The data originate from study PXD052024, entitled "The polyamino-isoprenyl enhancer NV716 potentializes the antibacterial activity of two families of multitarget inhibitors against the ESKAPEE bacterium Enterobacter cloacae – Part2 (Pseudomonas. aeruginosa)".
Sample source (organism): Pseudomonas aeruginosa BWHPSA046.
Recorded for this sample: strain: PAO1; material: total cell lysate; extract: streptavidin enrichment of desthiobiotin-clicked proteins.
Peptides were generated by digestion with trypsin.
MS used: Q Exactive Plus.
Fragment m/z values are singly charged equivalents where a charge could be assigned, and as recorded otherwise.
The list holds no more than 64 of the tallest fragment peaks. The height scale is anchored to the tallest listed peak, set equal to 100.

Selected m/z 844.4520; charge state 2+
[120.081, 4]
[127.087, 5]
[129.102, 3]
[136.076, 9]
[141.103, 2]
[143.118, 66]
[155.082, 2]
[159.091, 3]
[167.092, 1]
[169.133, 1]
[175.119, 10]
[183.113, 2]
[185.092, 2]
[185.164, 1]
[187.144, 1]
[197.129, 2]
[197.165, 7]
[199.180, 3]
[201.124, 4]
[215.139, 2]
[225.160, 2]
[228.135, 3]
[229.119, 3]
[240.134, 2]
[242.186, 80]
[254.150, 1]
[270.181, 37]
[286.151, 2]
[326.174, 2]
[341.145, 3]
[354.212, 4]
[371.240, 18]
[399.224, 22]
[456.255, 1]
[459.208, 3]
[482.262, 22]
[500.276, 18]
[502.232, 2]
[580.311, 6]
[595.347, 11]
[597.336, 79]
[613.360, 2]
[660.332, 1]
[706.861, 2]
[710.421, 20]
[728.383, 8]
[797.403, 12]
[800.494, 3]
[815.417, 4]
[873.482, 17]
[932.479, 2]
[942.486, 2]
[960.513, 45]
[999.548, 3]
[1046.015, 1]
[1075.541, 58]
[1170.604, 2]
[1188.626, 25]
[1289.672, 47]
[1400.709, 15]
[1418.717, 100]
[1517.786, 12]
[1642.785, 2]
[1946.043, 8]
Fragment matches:
175.119: y1 +R
371.240: y3 +PV
597.336: y5 +PE
710.421: y6 +I
873.482: y7 +Y
960.513: y8 +S
1075.541: y9 +D
1289.672: y11 +TL
1418.717: y12 +E
1517.786: y13 +V
270.181: b2 +[Carbamidomethyl]-LV
399.224: b3 +E
500.276: b4 +T
613.360: b5 +L
728.383: b6 +D
815.417: b7 +S
1188.626: b10 +YIP
354.212: y3-NH3
580.311: y5-NH3
1400.709: y12-H2O
482.262: b4-H2O
595.347: b5-H2O
797.403: b7-H2O
1170.604: b10-H2O
143.118: a1
242.186: a2
169.133: int. PV-CO
187.144: int. TL-CO
197.129: int. PV
201.124: int. VE-CO
215.139: int. TL
229.119: int. VE
459.208: int. ETLD
136.076: Y immonium
Call: [Carbamidomethyl]-LVETLDSYIPEPVR
Reliability: 85%
Lower-ranked matches: none found
Modified residues: carbamidomethylation on the N-terminus
Calculated mass: 1686.8829 Da
Source protein: Elongation factor Tu (tufA, P09591)
Protein positions: 195-208
Species: Pseudomonas aeruginosa
Measured neutral mass: 1686.889 Da